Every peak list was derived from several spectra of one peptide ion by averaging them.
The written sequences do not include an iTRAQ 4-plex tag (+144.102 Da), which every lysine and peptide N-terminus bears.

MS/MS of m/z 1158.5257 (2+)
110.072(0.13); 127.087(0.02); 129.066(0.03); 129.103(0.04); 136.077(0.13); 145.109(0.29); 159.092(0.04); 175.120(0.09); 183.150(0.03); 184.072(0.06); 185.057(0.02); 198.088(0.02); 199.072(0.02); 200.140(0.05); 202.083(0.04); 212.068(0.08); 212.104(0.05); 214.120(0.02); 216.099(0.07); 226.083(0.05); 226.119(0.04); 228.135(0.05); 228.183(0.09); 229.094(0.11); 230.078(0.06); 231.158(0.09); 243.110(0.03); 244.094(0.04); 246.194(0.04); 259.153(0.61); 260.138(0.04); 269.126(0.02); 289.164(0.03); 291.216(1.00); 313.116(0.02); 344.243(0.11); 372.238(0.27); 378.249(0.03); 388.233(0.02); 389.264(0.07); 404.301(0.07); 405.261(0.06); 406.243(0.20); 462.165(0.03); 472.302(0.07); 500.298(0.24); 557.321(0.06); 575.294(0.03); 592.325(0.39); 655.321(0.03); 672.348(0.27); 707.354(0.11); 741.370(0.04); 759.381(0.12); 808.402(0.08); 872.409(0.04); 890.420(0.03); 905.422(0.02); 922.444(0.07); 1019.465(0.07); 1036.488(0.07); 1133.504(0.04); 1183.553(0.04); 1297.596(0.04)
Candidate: NIQGDSMENFNNTDWDK
Estimated probability: 99%
Explained intensity: 77%
Cleavages seen: 16 of 16
Assigned peaks:
145.109  whole tag
159.092  immonium W
198.088  internal-NT-H2O
216.099  internal-NT
226.083  internal-EN-H2O
229.094  internal-NN
231.158  a1
244.094  internal-EN
259.153  b1
291.216  y1
344.243  a2
372.238  b2
388.233  y2-H2O
406.243  y2
462.165  internal-SMEN
472.302  a3
500.298  b3
557.321  b4
575.294  y3-NH3
592.325  y3
655.321  b5-NH3
672.348  b5
707.354  y4
741.370  b6-H2O
759.381  b6
808.402  y5
872.409  b7-H2O
890.420  b7
905.422  y6-NH3
922.444  y6
1019.465  b8
1036.488  y7
1133.504  b9
1183.553  y8
1297.596  y9

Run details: Sample: Plasmodium falciparum. For these spectra the fragmentation method was HCD.